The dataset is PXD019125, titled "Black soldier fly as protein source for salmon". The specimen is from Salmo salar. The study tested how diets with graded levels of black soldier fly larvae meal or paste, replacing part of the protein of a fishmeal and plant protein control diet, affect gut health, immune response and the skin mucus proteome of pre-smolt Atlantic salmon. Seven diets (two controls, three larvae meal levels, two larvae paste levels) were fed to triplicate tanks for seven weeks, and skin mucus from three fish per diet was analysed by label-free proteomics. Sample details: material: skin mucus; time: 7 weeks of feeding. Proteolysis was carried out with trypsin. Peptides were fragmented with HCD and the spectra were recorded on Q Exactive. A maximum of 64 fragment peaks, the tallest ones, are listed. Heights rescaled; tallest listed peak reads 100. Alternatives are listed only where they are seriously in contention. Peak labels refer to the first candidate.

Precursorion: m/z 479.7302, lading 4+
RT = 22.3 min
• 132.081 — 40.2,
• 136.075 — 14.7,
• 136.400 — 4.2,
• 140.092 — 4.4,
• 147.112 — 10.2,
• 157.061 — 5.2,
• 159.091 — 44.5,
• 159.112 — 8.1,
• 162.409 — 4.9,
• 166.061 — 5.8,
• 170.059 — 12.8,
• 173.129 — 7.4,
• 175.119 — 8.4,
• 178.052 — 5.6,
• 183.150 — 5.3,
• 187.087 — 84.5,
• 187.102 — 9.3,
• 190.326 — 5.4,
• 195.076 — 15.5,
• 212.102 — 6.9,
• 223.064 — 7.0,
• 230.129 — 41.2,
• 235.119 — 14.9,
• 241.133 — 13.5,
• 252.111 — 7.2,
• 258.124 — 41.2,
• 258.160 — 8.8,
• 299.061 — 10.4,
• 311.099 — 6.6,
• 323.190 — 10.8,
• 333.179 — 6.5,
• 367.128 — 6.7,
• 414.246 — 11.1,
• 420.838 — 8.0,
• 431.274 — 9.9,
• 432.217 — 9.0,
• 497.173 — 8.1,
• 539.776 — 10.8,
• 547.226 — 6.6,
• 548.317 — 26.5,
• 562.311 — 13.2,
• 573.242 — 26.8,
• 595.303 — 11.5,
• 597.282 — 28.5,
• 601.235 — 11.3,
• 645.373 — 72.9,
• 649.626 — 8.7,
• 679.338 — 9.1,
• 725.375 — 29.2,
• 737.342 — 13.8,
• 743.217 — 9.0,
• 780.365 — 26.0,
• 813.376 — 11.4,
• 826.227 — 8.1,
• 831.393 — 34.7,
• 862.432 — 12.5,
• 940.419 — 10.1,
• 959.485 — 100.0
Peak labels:
136.075  immonium Y
147.112  y1
159.091  immonium W
230.129  a2
258.124  b2
414.246  y4-NH3
431.274  y4
562.311  y5
597.282  y10-NH3²⁺
679.338  y11²⁺
725.375  y6
780.365  y13²⁺
862.432  y7
959.485  y8
Assignment: AWVSDFNHPHYMAGRK
Match confidence: firm, 99%
Precursor error: -1.6 ppm
Cleavages seen: 9 of 15
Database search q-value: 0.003
Observed mass: 1914.892 Da